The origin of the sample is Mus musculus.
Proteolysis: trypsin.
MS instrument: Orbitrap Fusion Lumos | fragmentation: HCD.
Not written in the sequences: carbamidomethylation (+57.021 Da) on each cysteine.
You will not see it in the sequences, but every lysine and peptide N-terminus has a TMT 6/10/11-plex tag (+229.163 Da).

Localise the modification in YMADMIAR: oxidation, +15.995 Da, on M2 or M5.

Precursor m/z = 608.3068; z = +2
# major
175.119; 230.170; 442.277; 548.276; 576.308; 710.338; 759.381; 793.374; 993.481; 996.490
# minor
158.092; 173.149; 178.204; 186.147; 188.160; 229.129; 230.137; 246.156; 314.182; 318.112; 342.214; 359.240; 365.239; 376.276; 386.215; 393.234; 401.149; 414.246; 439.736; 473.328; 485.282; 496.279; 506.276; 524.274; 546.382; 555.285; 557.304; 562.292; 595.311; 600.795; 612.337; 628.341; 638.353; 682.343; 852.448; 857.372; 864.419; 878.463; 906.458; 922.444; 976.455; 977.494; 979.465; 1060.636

The assignment to M5 agrees with b2 at 524.274, b3 at 595.311 and b4 at 710.338, while the assignment to M2 does not. The site of modification is M5; the peptide is YMADM[Oxidation]IAR.

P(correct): 0.99
Assigned peaks:
  158.092 y1-NH3
  175.119 y1
  229.129 y2-NH3
  230.170 intact tag
  246.156 y2
  318.112 int. MAD
  342.214 y3-NH3
  359.240 y3
  365.239 a1
  393.234 b1
  442.277 y4-CH4SO
  496.279 a2
  506.276 y4
  524.274 b2
  557.304 y5-CH4SO
  576.308 prec-CH4SO 2+
  595.311 b3
  628.341 y6-CH4SO
  682.343 a4
  710.338 b4
  759.381 y7-CH4SO
  793.374 b5-CH4SO
  857.372 b5
  906.458 b6-CH4SO
  977.494 b7-CH4SO